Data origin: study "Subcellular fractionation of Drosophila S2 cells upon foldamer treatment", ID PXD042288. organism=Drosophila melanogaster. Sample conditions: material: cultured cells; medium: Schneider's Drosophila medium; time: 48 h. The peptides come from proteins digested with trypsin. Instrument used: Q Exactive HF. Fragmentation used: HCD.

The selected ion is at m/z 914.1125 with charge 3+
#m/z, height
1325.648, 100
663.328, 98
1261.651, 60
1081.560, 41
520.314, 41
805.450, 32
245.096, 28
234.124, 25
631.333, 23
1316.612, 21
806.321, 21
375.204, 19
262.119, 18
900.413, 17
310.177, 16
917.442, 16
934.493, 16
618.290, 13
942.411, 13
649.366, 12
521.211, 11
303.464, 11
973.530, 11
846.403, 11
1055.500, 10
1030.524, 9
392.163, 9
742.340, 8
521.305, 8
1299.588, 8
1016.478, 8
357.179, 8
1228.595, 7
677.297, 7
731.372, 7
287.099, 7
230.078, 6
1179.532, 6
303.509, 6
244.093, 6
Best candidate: NFINELDAIDNGVPM[Oxidation]FEGVEPIYK, high
Theoretical neutral mass: 2739.3102 Da | Precursor mass error: +2.0 ppm | Backbone bonds with an ion: 15 of 23 | Measured neutral mass: 2739.316 Da | Order not fixed by the main ion series: N1-F2, N4-E5, D10-G12, G18-E20, P21-I22, Y23-K24
Peak labels: [(230.078, "int(DN)"), (234.124, "a2"), (244.093, "int(NE)"), (245.096, "b2-NH3"), (262.119, "b2"), (287.099, "int(DNG)"), (310.177, "y2"), (357.179, "int(INE)"), (375.204, "b3"), (392.163, "int(PM[Oxidation]F)"), (520.314, "y4"), (521.211, "int(PM[Oxidation]FE)"), (618.290, "b5"), (631.333, "y11-CH4SO^2"), (663.328, "y11^2"), (677.297, "int(PM[Oxidation]FEGV)"), (731.372, "b6"), (805.450, "y7"), (846.403, "b7"), (900.413, "b8-NH3"), (917.442, "b8"), (934.493, "y8"), (1030.524, "b9"), (1081.560, "y9"), (1228.595, "y10"), (1261.651, "y11-CH4SO"), (1299.588, "b12-NH3"), (1316.612, "b12"), (1325.648, "y11")]